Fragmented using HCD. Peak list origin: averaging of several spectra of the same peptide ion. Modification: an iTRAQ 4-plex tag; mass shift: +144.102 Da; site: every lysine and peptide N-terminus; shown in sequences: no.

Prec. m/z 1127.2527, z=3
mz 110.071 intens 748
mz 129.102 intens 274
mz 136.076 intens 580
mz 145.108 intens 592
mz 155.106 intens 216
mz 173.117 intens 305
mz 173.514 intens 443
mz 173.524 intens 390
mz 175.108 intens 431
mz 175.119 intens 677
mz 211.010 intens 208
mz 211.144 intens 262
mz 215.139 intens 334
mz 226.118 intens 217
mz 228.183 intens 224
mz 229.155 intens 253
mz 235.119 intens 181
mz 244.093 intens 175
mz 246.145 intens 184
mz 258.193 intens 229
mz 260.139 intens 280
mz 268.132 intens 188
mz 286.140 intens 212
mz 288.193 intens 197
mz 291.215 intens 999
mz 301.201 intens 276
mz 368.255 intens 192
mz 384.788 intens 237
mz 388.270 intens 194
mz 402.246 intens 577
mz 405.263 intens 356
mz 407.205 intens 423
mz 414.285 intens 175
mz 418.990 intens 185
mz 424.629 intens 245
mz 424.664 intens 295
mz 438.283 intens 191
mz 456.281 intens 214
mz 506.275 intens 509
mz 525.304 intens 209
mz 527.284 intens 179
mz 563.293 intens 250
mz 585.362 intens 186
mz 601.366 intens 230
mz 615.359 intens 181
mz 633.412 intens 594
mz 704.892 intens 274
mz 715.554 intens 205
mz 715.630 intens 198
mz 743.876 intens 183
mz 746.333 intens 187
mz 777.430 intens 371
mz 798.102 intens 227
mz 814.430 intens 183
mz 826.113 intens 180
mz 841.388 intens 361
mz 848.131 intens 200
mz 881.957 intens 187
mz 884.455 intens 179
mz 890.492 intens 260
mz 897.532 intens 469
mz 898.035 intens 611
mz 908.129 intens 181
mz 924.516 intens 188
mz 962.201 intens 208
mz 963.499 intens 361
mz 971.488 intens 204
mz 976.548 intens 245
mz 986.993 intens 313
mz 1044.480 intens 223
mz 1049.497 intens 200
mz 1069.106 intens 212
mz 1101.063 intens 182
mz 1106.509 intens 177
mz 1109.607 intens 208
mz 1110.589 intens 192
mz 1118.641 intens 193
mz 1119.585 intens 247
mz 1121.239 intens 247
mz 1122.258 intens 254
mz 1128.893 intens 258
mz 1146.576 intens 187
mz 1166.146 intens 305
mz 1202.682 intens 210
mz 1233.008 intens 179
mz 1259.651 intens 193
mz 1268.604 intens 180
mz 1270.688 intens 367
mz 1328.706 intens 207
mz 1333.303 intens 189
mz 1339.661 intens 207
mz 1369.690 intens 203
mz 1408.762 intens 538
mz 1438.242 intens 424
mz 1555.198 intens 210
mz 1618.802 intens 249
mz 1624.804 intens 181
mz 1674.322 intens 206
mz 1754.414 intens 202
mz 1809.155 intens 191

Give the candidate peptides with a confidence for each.
DFVGYDHAGHEVDLKPFKDIFDNIR
Estimated probability: 99%
Alternatives: -

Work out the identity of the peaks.
110.071 = Imm-H; 136.076 = Imm-Y; 145.108 = whole tag; 175.119 = y1; 260.139 = b1; 402.246 = y3; 407.205 = b2; 506.275 = b3; 563.293 = b4; 704.892 = y10^2; 777.430 = y6; 841.388 = b6; 897.532 = y12^2; 898.035 = y12^2+i; 1049.497 = b8; 1069.106 = y15^2; 1106.509 = b9; 1121.239 = precursor-18^3; 1166.146 = y17^2; 1408.762 = y10